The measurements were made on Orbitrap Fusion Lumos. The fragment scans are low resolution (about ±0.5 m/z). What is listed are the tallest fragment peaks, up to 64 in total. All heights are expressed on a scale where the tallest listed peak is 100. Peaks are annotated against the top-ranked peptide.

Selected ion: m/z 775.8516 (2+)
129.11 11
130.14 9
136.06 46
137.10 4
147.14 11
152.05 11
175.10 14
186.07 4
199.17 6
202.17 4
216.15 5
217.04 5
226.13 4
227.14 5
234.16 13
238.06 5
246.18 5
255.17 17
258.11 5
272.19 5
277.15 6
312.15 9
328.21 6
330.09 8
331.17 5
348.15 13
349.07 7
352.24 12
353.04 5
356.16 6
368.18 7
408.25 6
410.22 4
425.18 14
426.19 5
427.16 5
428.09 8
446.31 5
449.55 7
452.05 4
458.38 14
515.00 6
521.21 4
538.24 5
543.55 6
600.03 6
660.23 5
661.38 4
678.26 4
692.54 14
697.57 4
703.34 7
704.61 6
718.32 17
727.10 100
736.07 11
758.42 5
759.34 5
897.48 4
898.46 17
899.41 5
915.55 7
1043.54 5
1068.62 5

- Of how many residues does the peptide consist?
  Residue count: 13.

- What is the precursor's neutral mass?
  From (m/z − 1.00728) × 2 we get 1549.689 Da.

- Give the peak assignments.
  - 175.10: y1
- 255.17: b3-H3PO4
- 368.18: b4-H3PO4
- 425.18: b5-H3PO4
- 426.19: b5-H3PO4 M+1
- 458.38: y7^2+
- 538.24: b6-H3PO4
- 692.54: y12^2+
- 703.34: y5
- 727.10: p-H3PO4^2+
- 897.48: y7-H2O
- 898.46: y7-NH3
- 899.41: y7-NH3 M+1
- 915.55: y7

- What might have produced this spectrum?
  S(+79.97)GQLGLPDEENRR [firm, 99%]

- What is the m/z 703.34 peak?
  m/z 703.34 = y5; the last 5 residues (EENRR), charge 1+.

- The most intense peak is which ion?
  At m/z 727.10 the ion is p-H3PO4^2+, which denotes the whole peptide after loss of phosphoric acid.

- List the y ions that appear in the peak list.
  y1, y5, y7 and y12.